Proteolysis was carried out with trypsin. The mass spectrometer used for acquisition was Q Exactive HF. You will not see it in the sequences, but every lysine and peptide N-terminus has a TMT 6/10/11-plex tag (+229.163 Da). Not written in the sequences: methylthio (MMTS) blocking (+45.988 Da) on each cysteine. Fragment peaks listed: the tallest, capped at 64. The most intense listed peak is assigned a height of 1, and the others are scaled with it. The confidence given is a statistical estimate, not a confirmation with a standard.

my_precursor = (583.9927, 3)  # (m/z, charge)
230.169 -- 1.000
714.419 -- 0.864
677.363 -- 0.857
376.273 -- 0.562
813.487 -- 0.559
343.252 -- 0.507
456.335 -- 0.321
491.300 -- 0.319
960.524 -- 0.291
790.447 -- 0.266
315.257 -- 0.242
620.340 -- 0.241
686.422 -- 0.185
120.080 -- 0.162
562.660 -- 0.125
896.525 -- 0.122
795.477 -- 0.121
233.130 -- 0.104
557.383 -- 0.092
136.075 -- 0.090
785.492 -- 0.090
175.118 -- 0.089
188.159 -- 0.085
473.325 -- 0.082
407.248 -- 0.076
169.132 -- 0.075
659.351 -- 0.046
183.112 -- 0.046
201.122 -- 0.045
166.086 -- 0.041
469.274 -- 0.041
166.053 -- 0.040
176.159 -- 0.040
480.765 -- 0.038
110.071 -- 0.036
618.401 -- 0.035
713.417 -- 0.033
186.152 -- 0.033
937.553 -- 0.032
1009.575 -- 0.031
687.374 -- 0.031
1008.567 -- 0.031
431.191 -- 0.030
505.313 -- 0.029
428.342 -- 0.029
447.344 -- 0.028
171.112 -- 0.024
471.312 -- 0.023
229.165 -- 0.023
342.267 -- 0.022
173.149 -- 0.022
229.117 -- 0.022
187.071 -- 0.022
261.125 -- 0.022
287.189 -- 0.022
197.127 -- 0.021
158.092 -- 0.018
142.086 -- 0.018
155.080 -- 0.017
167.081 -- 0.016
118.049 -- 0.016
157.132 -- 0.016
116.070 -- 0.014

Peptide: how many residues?
It has 11 residues.

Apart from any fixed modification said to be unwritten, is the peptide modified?
Yep: oxidation on M6.

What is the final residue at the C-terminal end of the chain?
Lysine (K)

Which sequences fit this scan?
#1 LIEEVM[Oxidation]IGEDK (0.99)

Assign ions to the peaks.
376.273 (y1 +K), 491.300 (y2 +D), 620.340 (y3 +E), 677.363 (y4 +G), 790.447 (y5 +I), 343.252 (b1 +L), 456.335 (b2 +I), 714.419 (b4 +EE), 813.487 (b5 +V), 960.524 (b6 +M[Oxidation]), 659.351 (y4-18), 795.477 (b5-18), 896.525 (b6-64), 315.257 (a1), 428.342 (a2), 557.383 (a3), 686.422 (a4), 785.492 (a5), 562.660 (prec-64^3), 171.112 (int(IG)), 187.071 (int(GE)), 201.122 (int(EV-28)), 229.117 (int(EV)), 233.130 (int(M[Oxidation]I-28)), 261.125 (int(M[Oxidation]I)), 230.169 (cleaved tag)

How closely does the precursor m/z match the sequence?
Theoretical m/z = 583.9951, thus error = -4.2 ppm.

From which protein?
T-complex protein 1 subunit beta (Cct2, P80314, Mus musculus), residues 348 to 358 (other genes whose proteins hold it: 1).